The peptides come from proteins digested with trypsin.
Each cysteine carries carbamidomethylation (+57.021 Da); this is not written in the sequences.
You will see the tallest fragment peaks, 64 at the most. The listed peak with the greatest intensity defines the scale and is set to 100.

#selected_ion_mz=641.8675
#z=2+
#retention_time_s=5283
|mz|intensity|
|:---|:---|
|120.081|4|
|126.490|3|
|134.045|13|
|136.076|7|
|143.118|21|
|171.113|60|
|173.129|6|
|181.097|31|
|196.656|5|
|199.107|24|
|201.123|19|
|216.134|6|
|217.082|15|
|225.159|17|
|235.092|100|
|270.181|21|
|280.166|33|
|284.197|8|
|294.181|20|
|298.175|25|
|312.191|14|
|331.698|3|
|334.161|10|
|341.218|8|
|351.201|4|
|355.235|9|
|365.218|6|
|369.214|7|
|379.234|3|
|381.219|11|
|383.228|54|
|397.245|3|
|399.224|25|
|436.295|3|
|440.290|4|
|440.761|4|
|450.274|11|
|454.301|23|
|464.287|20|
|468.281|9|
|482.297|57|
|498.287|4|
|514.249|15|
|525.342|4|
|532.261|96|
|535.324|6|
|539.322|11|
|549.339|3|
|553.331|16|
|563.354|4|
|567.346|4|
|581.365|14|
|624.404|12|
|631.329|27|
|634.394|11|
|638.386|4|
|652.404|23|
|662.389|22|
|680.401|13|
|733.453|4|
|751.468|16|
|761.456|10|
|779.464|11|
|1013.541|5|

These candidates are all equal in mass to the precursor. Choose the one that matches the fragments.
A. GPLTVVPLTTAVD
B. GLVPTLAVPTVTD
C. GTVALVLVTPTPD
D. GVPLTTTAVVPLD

B

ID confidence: 0.99
Ions assigned: 134.045 y1; 143.118 a2; 171.113 b2; 173.129 internal TV-CO; 181.097 internal PT-H2O; 199.107 internal PT; 201.123 internal TV; 217.082 y2-H2O; 235.092 y2; 270.181 b3; 280.166 internal VPT-H2O; 284.197 internal LAV; 294.181 internal PTL-H2O; 298.175 internal VPT; 312.191 internal PTL; 334.161 y3; 369.214 internal AVPT; 383.228 internal PTLA; 397.245 internal VPTV; 399.224 internal PTVT; 450.274 b5-H2O; 468.281 b5; 482.297 internal PTLAV; 514.249 y5-H2O; 532.261 y5; 563.354 b6-H2O; 581.365 b6; 624.404 a7; 631.329 y6; 634.394 b7-H2O; 652.404 b7; 751.468 b8